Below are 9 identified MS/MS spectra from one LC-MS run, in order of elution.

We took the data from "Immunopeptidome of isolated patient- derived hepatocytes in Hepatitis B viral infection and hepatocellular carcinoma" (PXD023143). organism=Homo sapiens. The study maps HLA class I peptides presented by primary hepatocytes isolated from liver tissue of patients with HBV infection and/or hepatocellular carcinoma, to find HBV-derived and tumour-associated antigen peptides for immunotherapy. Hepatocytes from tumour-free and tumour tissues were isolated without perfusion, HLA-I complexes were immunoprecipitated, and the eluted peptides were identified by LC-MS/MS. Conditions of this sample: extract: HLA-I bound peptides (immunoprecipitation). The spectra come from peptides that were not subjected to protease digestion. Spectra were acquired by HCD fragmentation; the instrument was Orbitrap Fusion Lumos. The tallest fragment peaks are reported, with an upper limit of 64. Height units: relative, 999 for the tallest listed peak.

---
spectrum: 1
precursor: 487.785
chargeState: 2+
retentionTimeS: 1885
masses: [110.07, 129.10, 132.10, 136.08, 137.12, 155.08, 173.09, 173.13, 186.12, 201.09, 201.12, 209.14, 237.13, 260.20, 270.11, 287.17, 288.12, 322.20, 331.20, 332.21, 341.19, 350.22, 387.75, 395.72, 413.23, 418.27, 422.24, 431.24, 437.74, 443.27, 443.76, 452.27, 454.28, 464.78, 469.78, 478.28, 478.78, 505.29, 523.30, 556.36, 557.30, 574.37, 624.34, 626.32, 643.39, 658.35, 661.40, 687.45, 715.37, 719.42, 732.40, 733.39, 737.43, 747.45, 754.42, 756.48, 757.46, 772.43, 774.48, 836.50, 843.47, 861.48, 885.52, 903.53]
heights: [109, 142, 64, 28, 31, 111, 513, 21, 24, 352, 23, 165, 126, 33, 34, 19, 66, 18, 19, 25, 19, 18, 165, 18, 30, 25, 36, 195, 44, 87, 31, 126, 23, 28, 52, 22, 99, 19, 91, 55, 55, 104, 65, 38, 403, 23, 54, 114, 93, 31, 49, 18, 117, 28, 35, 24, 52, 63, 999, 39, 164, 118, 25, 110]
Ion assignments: 132.10 -> y1 | 260.20 -> y2 | 418.27 -> y4 | 574.37 -> y5 | 687.45 -> y6 | 774.48 -> y7 | 387.75 -> y7(2+) | 903.53 -> y8 | 452.27 -> y8(2+) | 201.09 -> b2 | 288.12 -> b3 | 557.30 -> b5 | 658.35 -> b6 | 715.37 -> b7 | 843.47 -> b8 | 422.24 -> b8(2+) | 201.12 -> y4-NH3(2+) | 556.36 -> y5-H2O | 756.48 -> y7-H2O | 757.46 -> y7-NH3 | 885.52 -> y8-H2O | 270.11 -> b3-H2O | 413.23 -> b8-H2O(2+) | 173.09 -> a2 | 478.78 -> p-H2O(2+) | 186.12 -> int. GK | 287.17 -> int. TGK
Rank 1: AESIRTGKL
Confidence in the match: 0.99
Chemical formula: C41H75N13O14

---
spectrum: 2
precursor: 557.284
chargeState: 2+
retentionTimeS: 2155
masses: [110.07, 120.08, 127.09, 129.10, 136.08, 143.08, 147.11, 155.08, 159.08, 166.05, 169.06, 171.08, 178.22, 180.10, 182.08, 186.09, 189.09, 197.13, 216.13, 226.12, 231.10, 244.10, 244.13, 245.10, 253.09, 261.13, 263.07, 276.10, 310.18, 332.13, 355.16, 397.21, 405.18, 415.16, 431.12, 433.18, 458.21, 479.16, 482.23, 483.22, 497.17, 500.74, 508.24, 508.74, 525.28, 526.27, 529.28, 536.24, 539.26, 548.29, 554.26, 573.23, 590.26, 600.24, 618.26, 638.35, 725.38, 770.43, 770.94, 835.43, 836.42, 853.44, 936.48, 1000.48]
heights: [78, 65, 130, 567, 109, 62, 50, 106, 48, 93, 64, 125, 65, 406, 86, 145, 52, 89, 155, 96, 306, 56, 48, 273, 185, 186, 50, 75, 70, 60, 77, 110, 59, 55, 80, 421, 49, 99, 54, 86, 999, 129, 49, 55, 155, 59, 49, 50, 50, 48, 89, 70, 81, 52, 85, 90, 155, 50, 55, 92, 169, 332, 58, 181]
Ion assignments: 182.08 -> y1 | 310.18 -> y2 | 397.21 -> y3 | 638.35 -> y5 | 725.38 -> y6 | 853.44 -> y7 | 1000.48 -> y8 | 500.74 -> y8(2+) | 261.13 -> b2 | 508.24 -> y4-NH3 | 835.43 -> y7-H2O | 836.42 -> y7-NH3 | 936.48 -> y8-CH4SO | 197.13 -> b2-CH4SO | 458.21 -> b4-H2O | 525.28 -> p-CH4SO(2+) | 136.08 -> Y immonium
Rank 1: IM[Oxidation]QSIQSKY
Confidence in the match: 0.99
Chemical formula: C48H80N12O16S

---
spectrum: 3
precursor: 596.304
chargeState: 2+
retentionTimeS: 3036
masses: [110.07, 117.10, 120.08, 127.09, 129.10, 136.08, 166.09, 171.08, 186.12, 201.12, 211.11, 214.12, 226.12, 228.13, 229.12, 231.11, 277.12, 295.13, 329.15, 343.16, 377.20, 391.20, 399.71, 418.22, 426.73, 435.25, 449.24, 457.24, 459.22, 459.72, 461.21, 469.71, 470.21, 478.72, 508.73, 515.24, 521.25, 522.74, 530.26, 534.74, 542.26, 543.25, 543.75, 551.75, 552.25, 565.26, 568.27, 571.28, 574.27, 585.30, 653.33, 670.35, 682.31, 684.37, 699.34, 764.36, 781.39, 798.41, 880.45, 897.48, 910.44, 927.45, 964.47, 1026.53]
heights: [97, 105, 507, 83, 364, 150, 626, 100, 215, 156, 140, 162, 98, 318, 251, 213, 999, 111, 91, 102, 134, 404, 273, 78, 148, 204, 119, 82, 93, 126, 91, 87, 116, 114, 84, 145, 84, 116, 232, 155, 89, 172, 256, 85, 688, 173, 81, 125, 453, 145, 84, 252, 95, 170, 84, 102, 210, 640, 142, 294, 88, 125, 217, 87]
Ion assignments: 166.09 -> y1 | 295.13 -> y2 | 964.47 -> y8 | 228.13 -> b2 | 585.30 -> b5 | 684.37 -> b6 | 798.41 -> b7 | 399.71 -> b7(2+) | 897.48 -> b8 | 449.24 -> b8(2+) | 1026.53 -> b9 | 277.12 -> y2-H2O | 211.11 -> b2-NH3 | 568.27 -> b5-NH3 | 781.39 -> b7-NH3 | 391.20 -> b7-NH3(2+) | 880.45 -> b8-NH3 | 186.12 -> int. VN-CO | 201.12 -> int. VE-CO | 214.12 -> int. VN | 229.12 -> int. VE | 329.15 -> int. NDV | 343.16 -> int. NVE | 457.24 -> int. KNDV | 120.08 -> F immonium
Rank 1: VQKNDVNVEF
Confidence in the match: 0.99
Chemical formula: C52H82N14O18

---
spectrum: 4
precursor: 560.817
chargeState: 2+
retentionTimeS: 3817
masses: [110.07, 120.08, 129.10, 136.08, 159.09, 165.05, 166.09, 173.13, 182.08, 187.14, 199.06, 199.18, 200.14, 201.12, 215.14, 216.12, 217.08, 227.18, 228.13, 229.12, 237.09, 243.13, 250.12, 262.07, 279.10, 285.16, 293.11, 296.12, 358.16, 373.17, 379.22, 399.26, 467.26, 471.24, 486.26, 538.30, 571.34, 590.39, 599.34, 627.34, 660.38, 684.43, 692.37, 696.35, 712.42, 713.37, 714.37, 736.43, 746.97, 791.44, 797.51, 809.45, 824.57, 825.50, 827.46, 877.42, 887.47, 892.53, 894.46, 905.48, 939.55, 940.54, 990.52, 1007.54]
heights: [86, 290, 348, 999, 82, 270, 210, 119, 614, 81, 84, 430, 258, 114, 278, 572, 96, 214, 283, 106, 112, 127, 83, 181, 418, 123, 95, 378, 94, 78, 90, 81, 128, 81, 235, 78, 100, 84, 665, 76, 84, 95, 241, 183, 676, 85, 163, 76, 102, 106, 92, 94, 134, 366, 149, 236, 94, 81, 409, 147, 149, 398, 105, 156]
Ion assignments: 182.08 -> y1 | 296.12 -> y2 | 894.46 -> y7 | 1007.54 -> y8 | 227.18 -> b2 | 599.34 -> b5 | 712.42 -> b6 | 825.50 -> b7 | 939.55 -> b8 | 279.10 -> y2-NH3 | 877.42 -> y7-NH3 | 990.52 -> y8-NH3 | 199.18 -> a2 | 571.34 -> a5 | 684.43 -> a6 | 797.51 -> a7 | 200.14 -> int. LN-CO | 201.12 -> int. DI-CO | 228.13 -> int. LN | 229.12 -> int. DI | 358.16 -> int. EDI | 373.17 -> int. KED | 471.24 -> int. EDIL | 486.26 -> int. LKED | 136.08 -> Y immonium
Rank 1: ILKEDILNY
Confidence in the match: 0.99
Chemical formula: C52H85N11O16

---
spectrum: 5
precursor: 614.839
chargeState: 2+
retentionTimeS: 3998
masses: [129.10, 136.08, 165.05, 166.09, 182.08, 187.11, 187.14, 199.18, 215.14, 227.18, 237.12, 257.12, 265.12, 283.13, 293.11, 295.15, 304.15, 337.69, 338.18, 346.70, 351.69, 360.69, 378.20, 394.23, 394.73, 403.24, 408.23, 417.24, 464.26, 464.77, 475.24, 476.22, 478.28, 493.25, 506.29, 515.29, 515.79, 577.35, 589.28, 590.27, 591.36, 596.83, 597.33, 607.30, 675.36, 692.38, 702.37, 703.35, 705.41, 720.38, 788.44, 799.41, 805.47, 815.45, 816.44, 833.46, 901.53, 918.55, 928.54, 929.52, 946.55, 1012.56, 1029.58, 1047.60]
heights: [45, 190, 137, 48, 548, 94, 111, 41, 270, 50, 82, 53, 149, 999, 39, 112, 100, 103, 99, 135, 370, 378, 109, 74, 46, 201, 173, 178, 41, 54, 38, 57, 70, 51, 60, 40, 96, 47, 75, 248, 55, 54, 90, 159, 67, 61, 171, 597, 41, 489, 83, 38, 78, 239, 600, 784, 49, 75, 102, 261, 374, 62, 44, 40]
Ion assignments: 182.08 -> y1 | 283.13 -> y2 | 257.12 -> b2 | 493.25 -> b4 | 607.30 -> b5 | 304.15 -> b5(2+) | 720.38 -> b6 | 360.69 -> b6(2+) | 833.46 -> b7 | 417.24 -> b7(2+) | 946.55 -> b8 | 1047.60 -> b9 | 265.12 -> y2-H2O | 378.20 -> y3-H2O | 338.18 -> b3-H2O | 475.24 -> b4-H2O | 476.22 -> b4-NH3 | 589.28 -> b5-H2O | 590.27 -> b5-NH3 | 295.15 -> b5-H2O(2+) | 702.37 -> b6-H2O | 703.35 -> b6-NH3 | 351.69 -> b6-H2O(2+) | 815.45 -> b7-H2O | 816.44 -> b7-NH3 | 408.23 -> b7-H2O(2+) | 928.54 -> b8-H2O | 929.52 -> b8-NH3 | 464.77 -> b8-H2O(2+) | 1029.58 -> b9-H2O | 515.29 -> b9-H2O(2+) | 515.79 -> b9-NH3(2+) | 692.38 -> a6 | 805.47 -> a7 | 918.55 -> a8 | 187.14 -> int. LT-CO | 199.18 -> int. LL-CO | 215.14 -> int. LT | 227.18 -> int. LL | 464.26 -> int. VHNL | 478.28 -> int. HNLL | 136.08 -> Y immonium
Rank 1: QQVHNLLLTY
Confidence in the match: 0.99
Chemical formula: C56H89N15O16

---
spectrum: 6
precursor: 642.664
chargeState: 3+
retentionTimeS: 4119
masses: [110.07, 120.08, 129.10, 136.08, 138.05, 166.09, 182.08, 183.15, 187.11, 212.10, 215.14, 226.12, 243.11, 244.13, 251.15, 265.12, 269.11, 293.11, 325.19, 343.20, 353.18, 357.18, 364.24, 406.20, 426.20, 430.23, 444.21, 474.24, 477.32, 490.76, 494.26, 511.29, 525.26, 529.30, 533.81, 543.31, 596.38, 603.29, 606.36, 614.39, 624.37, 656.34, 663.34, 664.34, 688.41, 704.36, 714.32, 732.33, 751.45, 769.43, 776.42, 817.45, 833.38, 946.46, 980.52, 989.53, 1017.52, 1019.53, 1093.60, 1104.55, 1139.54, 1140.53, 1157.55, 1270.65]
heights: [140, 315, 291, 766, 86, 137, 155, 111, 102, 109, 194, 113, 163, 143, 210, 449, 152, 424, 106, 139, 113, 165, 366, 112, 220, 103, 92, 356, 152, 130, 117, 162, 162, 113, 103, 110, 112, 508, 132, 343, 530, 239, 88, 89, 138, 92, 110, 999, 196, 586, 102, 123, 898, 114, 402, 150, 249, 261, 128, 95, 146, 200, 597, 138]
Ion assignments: 474.24 -> y4 | 603.29 -> y5 | 732.33 -> y6 | 833.38 -> y7 | 946.46 -> y8 | 1157.55 -> y10 | 1270.65 -> y11 | 704.36 -> y12(2+) | 293.11 -> b2 | 406.20 -> b3 | 656.34 -> b5 | 769.43 -> b6 | 980.52 -> b8 | 490.76 -> b8(2+) | 1093.60 -> b9 | 714.32 -> y6-H2O | 1139.54 -> y10-H2O | 1140.53 -> y10-NH3 | 265.12 -> a2 | 212.10 -> int. PN | 215.14 -> int. LT | 251.15 -> int. LH | 325.19 -> int. LPN | 364.24 -> int. ILH | 477.32 -> int. ILHL | 110.07 -> H immonium | 136.08 -> Y immonium
Rank 1: YEILHLPNLTEEQRNG
Confidence in the match: 0.99
Chemical formula: C84H132N24O28

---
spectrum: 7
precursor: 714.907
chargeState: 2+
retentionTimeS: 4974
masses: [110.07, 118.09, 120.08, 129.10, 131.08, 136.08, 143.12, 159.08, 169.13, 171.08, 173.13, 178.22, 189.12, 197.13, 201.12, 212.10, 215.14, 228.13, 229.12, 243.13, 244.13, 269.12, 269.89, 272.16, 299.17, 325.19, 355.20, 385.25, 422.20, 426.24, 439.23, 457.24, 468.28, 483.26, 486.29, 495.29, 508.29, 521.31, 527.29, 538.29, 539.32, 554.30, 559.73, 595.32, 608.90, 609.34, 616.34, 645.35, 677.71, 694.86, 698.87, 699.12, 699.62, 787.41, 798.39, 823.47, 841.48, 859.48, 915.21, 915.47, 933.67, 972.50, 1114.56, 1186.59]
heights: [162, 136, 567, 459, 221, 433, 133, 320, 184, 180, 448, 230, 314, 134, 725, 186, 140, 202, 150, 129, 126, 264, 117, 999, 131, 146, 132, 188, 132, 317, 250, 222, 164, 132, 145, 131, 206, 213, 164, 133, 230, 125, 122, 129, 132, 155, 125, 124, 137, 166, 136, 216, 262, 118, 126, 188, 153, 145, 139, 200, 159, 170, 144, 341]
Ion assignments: 118.09 -> y1 | 189.12 -> y2 | 645.35 -> y8 | 201.12 -> b2 | 272.16 -> b3 | 385.25 -> b4 | 486.29 -> b5 | 841.48 -> b10 | 457.24 -> y6-H2O | 468.28 -> b5-H2O | 539.32 -> b6-H2O | 823.47 -> b10-H2O | 173.13 -> a2 | 228.13 -> int. AGV | 244.13 -> int. TAA | 299.17 -> int. AAGV
Rank 1: SLALTAAGVGLGAASAV
Confidence in the match: 0.99
Chemical formula: C62H109N17O21

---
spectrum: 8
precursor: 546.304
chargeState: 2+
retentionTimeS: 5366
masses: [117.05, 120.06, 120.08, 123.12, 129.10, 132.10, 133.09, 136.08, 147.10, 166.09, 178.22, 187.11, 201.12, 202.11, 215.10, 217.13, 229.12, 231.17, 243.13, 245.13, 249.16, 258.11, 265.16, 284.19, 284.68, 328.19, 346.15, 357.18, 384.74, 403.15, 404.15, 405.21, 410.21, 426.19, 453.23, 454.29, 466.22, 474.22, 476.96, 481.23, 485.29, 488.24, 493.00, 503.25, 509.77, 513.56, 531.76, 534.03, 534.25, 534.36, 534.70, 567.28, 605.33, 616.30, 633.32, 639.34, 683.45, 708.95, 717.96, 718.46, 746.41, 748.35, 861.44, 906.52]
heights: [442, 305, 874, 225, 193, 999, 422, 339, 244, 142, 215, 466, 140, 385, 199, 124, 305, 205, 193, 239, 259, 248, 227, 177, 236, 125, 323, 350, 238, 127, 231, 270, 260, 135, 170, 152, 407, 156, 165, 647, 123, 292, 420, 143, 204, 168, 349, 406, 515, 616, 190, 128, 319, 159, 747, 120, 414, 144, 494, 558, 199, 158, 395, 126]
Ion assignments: 132.10 -> y1 | 231.17 -> y2 | 405.21 -> b3 | 534.25 -> b4 | 633.32 -> b5 | 746.41 -> b6 | 861.44 -> b7 | 328.19 -> y3-H2O | 616.30 -> b5-NH3 | 249.16 -> a2 | 605.33 -> a5 | 357.18 -> int. QEV | 136.08 -> Y immonium
Rank 1: YLQEVIDVL
Confidence in the match: 0.99
Chemical formula: C51H82N10O16

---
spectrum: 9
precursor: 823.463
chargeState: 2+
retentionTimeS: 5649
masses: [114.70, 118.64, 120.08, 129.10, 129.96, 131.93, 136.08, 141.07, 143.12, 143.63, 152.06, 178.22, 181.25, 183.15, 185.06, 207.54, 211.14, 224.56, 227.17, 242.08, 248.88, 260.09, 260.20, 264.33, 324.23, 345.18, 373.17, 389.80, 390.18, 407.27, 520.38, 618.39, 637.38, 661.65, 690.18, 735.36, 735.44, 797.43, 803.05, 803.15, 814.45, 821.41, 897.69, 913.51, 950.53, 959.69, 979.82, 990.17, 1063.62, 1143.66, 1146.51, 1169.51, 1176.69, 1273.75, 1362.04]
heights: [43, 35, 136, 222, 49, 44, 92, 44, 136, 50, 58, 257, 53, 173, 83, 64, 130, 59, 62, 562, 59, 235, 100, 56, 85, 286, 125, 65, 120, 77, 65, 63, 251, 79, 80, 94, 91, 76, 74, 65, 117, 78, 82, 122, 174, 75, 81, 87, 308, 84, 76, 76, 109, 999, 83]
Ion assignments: 260.20 -> y2 | 735.44 -> y6 | 950.53 -> y8 | 1063.62 -> y9 | 1273.75 -> y11 | 637.38 -> y11(2+) | 260.09 -> b3 | 373.17 -> b4 | 185.06 -> b2-H2O | 242.08 -> b3-H2O | 345.18 -> a4 | 814.45 -> p-H2O(2+) | 183.15 -> int. IP-CO | 211.14 -> int. IP | 227.17 -> int. LL | 324.23 -> int. IPL | 390.18 -> int. NFQ | 120.08 -> F immonium
Rank 1: DSGIPLLTNFQVTKL
Confidence in the match: 0.99
Chemical formula: C75H124N18O23